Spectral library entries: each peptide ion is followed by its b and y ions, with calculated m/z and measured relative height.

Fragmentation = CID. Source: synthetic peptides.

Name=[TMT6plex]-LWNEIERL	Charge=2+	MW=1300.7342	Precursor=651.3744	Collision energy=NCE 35
mz           RA           annotation
--------------------------------------
288.203      235          y2+
343.254      235          b1+
417.246      118          y3+
529.334      235          b2+
530.330      412          y4+
585.827      1000         b7++
772.419      765          b4+
773.415      353          y6+
885.503      353          b5+
959.495      529          y7+
1014.546     529          b6+

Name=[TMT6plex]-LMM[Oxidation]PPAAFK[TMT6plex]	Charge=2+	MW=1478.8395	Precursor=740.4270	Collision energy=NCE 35
mz           RA           annotation
--------------------------------------
343.254      220          b1+
376.276      110          y1+
381.739      10           y5++
430.266      90           y6++
474.295      360          b2+
523.344      110          y2+
594.381      80           y3+
621.330      370          b3+
665.418      50           y4+
718.383      60           b4+
762.471      130          y5+
859.524      1000         y6+
886.473      30           b6+
957.510      50           b7+
1006.559     90           y7+
1104.578     40           b8+
1137.600     100          y8+

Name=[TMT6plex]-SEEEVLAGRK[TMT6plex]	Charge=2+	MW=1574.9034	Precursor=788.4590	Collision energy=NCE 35
mz           RA           annotation
--------------------------------------
317.202      87           b1+
376.276      826          y1+
436.798      261          y6++
446.245      261          b2+
501.319      261          y7++
532.377      87           y2+
565.840      435          y8++
575.287      478          b3+
589.398      261          y3+
600.825      391          b9++
630.361      43           y9++
660.435      391          y4+
704.330      1000         b4+
773.519      478          y5+
803.398      435          b5+
872.588      652          y6+
916.482      522          b6+
987.520      391          b7+
1001.630     478          y7+
1044.541     130          b8+
1130.673     348          y8+
1200.642     478          b9+
1259.716     174          y9+

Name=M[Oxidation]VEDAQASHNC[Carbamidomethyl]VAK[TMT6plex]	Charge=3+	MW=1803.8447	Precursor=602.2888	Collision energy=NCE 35
mz           RA           annotation
--------------------------------------
247.111      70           b2+
353.710      10           y4++
376.154      190          b3+
410.731      10           y5++
447.313      450          y2+
479.261      90           y6++
491.181      50           b4+
493.206      20           b9++
522.777      130          y7++
546.381      120          y3+
550.227      30           b10++
558.295      220          y8++
562.218      70           b5+
622.324      110          y9++
630.243      200          b11++
657.843      150          y10++
679.777      180          b12++
690.276      40           b6+
706.412      70           y4+
715.295      470          b13++
761.313      30           b7+
779.878      1000         y12++
820.455      30           y5+
829.412      60           y13++
848.345      10           b8+

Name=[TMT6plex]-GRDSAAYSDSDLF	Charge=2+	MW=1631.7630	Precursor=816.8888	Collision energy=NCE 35
mz           RA           annotation
--------------------------------------
394.197      10           y3+
475.748      30           b7++
519.264      20           b8++
558.320      90           b3+
576.778      450          b9++
620.294      30           b10++
645.352      10           b4+
677.807      1000         b11++
683.288      10           y6+
716.389      20           b5+
734.349      220          b12++
787.426      70           b6+
950.489      40           b7+
1037.521     10           b8+
1075.458     10           y10+
1152.548     20           b9+
1354.607     20           b11+

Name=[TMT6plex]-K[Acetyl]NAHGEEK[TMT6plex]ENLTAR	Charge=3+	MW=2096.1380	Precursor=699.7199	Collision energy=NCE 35
mz           RA           annotation
--------------------------------------
200.642      10           b1++
230.648      420          y4++
246.156      80           y2+
287.669      30           y5++
293.182      20           b3++
347.204      150          y3+
352.190      30           y6++
361.711      40           b4++
390.222      90           b5++
400.276      450          b1+
454.743      240          b6++
460.288      170          y4+
514.319      1000         b2+
519.264      220          b7++
530.819      380          y7++
574.331      610          y5+
585.356      730          b3+
595.341      620          y8++
659.862      420          y9++
688.373      990          y10++
722.415      430          b4+
756.902      350          y11++
762.415      500          b9++
779.436      80           b5+
792.421      190          y12++
819.436      330          b10++
849.442      460          y13++
875.978      410          b11++
908.479      290          b6+
926.502      430          b12++
962.020      930          b13++
1037.521     180          b7+
1060.631     80           y7+
1189.674     40           y8+
1375.738     60           y10+
1512.797     20           y11+
1750.949     30           b11+

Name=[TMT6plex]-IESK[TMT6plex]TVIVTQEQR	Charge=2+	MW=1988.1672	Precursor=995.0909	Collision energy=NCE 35
mz           RA           annotation
--------------------------------------
303.178      140          y2+
343.254      60           b1+
432.220      40           y3+
472.297      190          b2+
486.777      40           y8++
559.329      100          b3+
560.279      40           y4+
615.397      240          b7++
661.326      310          y5+
664.931      90           b8++
715.930      170          y10++
759.446      370          y11++
760.395      510          y6+
779.484      70           b10++
823.967      230          y12++
844.006      140          b11++
873.479      190          y7+
908.035      230          b12++
916.587      1000         b4+
972.547      540          y8+
1017.634     150          b5+
1073.595     220          y9+
1116.703     360          b6+
1229.787     290          b7+
1328.855     400          b8+
1429.903     150          b9+
1430.853     110          y10+
1517.885     220          y11+
1557.962     50           b10+
1646.927     90           y12+
1687.004     380          b11+
1815.063     200          b12+

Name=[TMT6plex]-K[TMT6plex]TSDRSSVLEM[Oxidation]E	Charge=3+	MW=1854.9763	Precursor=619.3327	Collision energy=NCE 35
mz           RA           annotation
--------------------------------------
295.096      62           y2+
445.771      312          b4++
660.388      250          b8++
716.930      250          b9++
781.451      1000         b10++
854.969      188          b11++
966.456      62           y8+

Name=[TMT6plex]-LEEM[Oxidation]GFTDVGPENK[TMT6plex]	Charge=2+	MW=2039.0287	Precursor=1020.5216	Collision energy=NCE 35
mz           RA           annotation
--------------------------------------
343.254      50           b1+
376.276      90           y1+
472.297      160          b2+
490.319      170          y2+
601.339      150          b3+
619.361      20           y3+
716.414      210          y4+
748.375      60           b4+
773.435      590          y5+
805.396      30           b5+
872.504      1000         y6+
952.465      110          b6+
987.531      570          y7+
1053.512     60           b7+
1088.578     170          y8+
1168.539     730          b8+
1235.647     50           y9+
1267.608     340          b9+
1292.668     130          y10+
1324.629     120          b10+
1421.682     20           b11+
1439.704     90           y11+
1550.725     140          b12+
1568.746     40           y12+
1664.768     80           b13+
1697.789     40           y13+

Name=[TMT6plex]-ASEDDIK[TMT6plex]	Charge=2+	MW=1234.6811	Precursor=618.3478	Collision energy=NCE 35
mz           RA           annotation
--------------------------------------
301.207      60           b1+
360.210      30           y4++
376.276      290          y1+
388.239      50           b2+
489.360      1000         y2+
517.282      120          b3+
632.309      310          b4+
719.414      90           y4+
747.336      840          b5+
848.456      50           y5+
860.420      80           b6+
935.488      120          y6+

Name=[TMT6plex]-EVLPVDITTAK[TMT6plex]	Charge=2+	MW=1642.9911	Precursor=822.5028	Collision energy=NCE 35
mz           RA           annotation
--------------------------------------
359.213      390          b1+
376.276      140          y1+
447.313      100          y2+
458.281      660          b2+
548.361      130          y3+
571.365      1000         b3+
649.408      210          y4+
668.418      40           b4+
762.492      650          y5+
767.486      80           b5+
877.519      140          y6+
882.513      510          b6+
976.588      40           y7+
995.597      90           b7+
1073.640     990          y8+
1096.645     50           b8+
1186.724     280          y9+
1197.693     20           b9+
1268.730     40           b10+
1285.793     160          y10+

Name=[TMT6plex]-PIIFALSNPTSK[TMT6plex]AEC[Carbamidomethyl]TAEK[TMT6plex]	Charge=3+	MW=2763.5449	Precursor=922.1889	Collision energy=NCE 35
mz           RA           annotation
--------------------------------------
376.276      333          y1+
440.307      333          b2+
505.318      107          y2+
553.391      393          b3+
576.355      95           y3+
677.403      405          y4+
697.889      60           y8++
700.460      333          b4+
741.405      143          y9++
771.497      417          b5+
791.929      71           y10++
837.434      345          y5+
840.456      1000         y11++
864.527      214          b12++
884.581      476          b6+
897.477      536          y12++
900.045      369          b13++
940.993      476          y13++
964.567      322          b14++
966.476      202          y6+
971.613      202          b7+
997.535      250          y14++
1033.054     310          y15++
1037.513     310          y7+
1044.582     143          b15++
1085.656     286          b8+
1106.588     917          y16++
1130.624     83           b17++
1163.130     607          y17++
1182.708     36           b9+
1195.146     476          b18++
1219.672     131          y18++
1283.756     83           b10+
1370.788     36           b11+
1394.771     48           y8+
1481.803     60           y9+
1582.851     24           y10+
1679.904     83           y11+
1793.947     12           y12+
1880.979     24           y13+